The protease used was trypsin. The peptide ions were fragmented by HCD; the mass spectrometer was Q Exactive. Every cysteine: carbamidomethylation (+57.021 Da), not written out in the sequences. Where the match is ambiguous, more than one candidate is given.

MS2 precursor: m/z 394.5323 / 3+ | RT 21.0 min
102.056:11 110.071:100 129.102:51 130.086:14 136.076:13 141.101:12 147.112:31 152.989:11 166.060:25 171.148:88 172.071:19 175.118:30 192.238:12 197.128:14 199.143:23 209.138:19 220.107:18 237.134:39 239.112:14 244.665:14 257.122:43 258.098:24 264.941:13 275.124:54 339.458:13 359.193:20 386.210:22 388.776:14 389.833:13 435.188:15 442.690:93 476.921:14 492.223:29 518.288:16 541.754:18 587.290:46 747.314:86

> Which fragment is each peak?
175.118: y1 +R
386.210: y3 +PN
587.290: y6 +GSG
747.314: y7 +C
442.690: y8^2+ +H
492.223: y9^2+ +V
541.754: y10^2+ +V
199.143: b2 +VV
257.122: y5-NH3^2+
171.148: a2
209.138: int VH-CO
237.134: int VH
110.071: imm. H

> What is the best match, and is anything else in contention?
VVVHCGSGPNR, 99%

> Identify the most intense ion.
m/z 110.071 = imm. H; the immonium ion of histidine.

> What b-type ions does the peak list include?
b2.

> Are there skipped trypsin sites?
No.

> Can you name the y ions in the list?
y1, y3, y6, y7, y8, y9 and y10.